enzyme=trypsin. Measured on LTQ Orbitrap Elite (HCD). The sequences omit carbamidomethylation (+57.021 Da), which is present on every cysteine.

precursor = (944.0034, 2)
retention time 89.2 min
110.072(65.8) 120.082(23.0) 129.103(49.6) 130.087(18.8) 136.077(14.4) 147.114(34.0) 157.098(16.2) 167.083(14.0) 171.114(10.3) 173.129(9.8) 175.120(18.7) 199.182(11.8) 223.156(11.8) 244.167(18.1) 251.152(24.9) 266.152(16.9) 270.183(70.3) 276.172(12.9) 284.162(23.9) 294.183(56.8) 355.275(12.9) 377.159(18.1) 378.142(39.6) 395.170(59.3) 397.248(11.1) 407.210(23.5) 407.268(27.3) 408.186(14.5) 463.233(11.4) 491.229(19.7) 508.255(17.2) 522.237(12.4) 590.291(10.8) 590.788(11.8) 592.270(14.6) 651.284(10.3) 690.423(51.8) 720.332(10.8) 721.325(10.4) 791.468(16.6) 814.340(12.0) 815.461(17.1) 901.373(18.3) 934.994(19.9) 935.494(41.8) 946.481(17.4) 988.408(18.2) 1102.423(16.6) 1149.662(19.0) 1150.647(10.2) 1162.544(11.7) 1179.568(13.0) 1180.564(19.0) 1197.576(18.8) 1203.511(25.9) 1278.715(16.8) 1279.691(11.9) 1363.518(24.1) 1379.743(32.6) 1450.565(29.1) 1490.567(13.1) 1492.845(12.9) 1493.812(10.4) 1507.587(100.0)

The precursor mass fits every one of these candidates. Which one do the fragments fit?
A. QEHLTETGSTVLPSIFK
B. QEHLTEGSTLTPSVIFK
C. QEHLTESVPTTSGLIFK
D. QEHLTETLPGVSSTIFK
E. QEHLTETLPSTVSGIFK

B, peptide QEHLTEGSTLTPSVIFK.

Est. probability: 99%
Marked peaks: {"110.072": "imm(H)", "120.082": "imm(F)", "129.103": "y1-H2O", "130.087": "y1-NH3", "147.114": "y1", "223.156": "HL-CO internal", "251.152": "HL internal", "266.152": "PSV-H2O internal", "276.172": "y2-H2O", "284.162": "PSV internal", "294.183": "y2", "377.159": "b3-H2O", "378.142": "b3-NH3", "395.170": "b3", "397.248": "PSVI internal", "407.268": "y3", "491.229": "b4-NH3", "508.255": "b4", "590.291": "b11-H2O^2+", "590.788": "b11-NH3^2+", "592.270": "b5-NH3", "690.423": "y6", "720.332": "b6-H2O", "721.325": "b6-NH3", "791.468": "y7", "815.461": "y15^2+", "934.994": "p-H2O^2+", "935.494": "p-NH3^2+", "1149.662": "y11", "1179.568": "b11-H2O", "1180.564": "b11-NH3", "1197.576": "b11", "1278.715": "y12", "1379.743": "y13", "1492.845": "y14"}